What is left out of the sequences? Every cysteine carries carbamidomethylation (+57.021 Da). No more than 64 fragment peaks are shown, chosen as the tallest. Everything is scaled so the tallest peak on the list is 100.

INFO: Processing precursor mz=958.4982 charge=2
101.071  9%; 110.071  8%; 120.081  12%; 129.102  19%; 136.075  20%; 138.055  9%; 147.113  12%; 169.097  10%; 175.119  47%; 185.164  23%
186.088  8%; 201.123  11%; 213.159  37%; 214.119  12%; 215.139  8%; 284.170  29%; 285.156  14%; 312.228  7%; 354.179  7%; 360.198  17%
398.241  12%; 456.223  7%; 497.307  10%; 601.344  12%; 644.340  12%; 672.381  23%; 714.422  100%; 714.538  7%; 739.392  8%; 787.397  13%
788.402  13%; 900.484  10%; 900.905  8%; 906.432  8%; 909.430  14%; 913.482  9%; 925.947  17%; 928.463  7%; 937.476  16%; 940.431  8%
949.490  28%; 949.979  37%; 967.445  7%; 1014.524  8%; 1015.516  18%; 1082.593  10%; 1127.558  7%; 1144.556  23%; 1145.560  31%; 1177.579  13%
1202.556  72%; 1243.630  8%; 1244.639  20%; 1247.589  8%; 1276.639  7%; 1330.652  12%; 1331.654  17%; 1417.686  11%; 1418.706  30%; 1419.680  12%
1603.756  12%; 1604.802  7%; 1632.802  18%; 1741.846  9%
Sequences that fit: {"(+27.99)-VRPCVVYGGADIGQQIR": 0.75}
Precursor neutral mass: 1914.982 Da
What each peak is:
* 175.119 = y1
* 601.344 = y5
* 714.422 = y6
* 900.484 = y8
* 1014.524 = y10
* 1177.579 = y11
* 1276.639 = y12
* 1632.802 = y15
* 284.170 = b2
* 739.392 = b6
* 1202.556 = b11
* 1741.846 = b16
* 949.490 = prec-H2O 2+
* 949.979 = prec-NH3 2+
* 186.088 = GGA internal
* 456.223 = PCVV internal
* 101.071 = immonium Q
* 136.075 = immonium Y

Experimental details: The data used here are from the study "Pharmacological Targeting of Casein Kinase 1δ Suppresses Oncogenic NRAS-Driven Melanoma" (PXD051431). The sample comes from Homo sapiens. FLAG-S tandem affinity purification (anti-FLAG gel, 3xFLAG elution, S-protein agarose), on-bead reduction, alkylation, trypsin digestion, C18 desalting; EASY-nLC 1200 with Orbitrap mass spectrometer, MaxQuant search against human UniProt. Conditions of this sample: material: cells; treatment: bait: FLAG-S-USP46; extract: tandem affinity purification (anti-FLAG then S-protein). Proteins were cut into peptides with trypsin. Instrument: Q Exactive; fragmentation: HCD.